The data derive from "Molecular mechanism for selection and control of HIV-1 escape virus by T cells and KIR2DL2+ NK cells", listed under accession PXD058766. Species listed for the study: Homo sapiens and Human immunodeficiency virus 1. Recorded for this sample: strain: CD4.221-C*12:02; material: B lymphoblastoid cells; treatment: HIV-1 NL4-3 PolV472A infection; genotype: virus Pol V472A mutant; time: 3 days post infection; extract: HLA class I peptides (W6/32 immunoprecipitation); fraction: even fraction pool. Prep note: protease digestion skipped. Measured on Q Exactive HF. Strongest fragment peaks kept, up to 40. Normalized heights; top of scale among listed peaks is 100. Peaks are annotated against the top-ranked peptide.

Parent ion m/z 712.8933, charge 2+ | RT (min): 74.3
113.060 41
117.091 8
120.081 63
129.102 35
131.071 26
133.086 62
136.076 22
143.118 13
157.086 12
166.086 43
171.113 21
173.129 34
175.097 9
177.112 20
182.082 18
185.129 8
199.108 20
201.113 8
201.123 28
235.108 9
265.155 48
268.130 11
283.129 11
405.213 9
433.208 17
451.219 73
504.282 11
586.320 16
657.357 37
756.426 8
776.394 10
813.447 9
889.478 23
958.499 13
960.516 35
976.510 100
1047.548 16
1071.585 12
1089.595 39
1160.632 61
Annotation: 166.09 is y1+ +F, 265.16 is y2+ +V, 201.12 is b2+ +SI, 405.21 is b4+ +FG, 504.28 is b5+ +V, 976.51 is b9+, 1089.60 is b10+ +L, 1160.63 is b11+ +A, 958.50 is b9-H2O+, 1071.59 is b10-H2O+, 173.13 is a2+, 143.12 is internal AV-CO, 171.11 is internal AV, 185.13 is internal LA, 120.08 is imm F
Peptide call: SIFGVKNTELAVF
P(correct): 0.99
Share of listed intensity explained: 48%
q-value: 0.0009
Source protein: Isoleucine--tRNA ligase, cytoplasmic (IARS1, P41252)
Position in protein: 1120-1132
Protein's organism: Homo sapiens
Measured neutral mass: 1423.772 Da
Residues the ladder does not order: S1-I2, F3-G4, K6-E9